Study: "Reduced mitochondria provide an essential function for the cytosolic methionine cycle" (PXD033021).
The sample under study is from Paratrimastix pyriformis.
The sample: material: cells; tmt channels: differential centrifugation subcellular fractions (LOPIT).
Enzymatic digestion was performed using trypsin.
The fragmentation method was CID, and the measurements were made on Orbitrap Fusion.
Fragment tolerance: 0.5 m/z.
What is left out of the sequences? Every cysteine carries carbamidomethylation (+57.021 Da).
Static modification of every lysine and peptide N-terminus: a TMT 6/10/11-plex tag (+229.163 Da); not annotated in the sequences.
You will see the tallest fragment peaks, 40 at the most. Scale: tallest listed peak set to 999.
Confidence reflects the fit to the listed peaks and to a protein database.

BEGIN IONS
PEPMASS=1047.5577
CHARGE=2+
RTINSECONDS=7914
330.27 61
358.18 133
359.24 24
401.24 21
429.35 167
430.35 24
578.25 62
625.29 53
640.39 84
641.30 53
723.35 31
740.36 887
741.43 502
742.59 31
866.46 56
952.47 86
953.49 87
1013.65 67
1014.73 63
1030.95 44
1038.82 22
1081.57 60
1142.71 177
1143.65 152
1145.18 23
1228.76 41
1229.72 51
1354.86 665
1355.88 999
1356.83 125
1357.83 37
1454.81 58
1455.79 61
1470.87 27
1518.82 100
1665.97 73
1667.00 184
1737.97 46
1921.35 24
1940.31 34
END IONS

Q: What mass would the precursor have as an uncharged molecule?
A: It comes to 2093.101 Da, via (m/z − 1.00728) × 2.

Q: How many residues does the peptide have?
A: Peptide length = 17 residues.

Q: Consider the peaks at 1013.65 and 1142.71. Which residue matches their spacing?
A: Peak-to-peak difference 129.06; matches glutamate (E), residue mass 129.04.

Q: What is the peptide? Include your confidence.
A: QAPVDPDEFPEPAALLR
Conf.: 99%

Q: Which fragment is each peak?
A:
m/z 330.27: a(1)
m/z 358.18: b(1)
m/z 359.24: b(1) isotope
m/z 429.35: b(2)
m/z 430.35: b(2) isotope
m/z 625.29: b(4)
m/z 640.39: y(6)
m/z 723.35: b(5)-NH3
m/z 740.36: b(5)
m/z 741.43: b(5) isotope
m/z 866.46: y(8)
m/z 952.47: b(7)
m/z 1013.65: y(9)
m/z 1038.82: precursor-H2O 2+
m/z 1081.57: b(8)
m/z 1142.71: y(10)
m/z 1143.65: y(10) isotope
m/z 1228.76: b(9)
m/z 1354.86: y(12)
m/z 1454.81: b(11)
m/z 1455.79: b(11) isotope
m/z 1665.97: y(15)

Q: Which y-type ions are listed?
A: y6, y8, y9, y10, y12 and y15.

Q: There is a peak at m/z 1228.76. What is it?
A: The m/z 1228.76 peak is b(9), meaning the first 9 residues (QAPVDPDEF), charge 1+.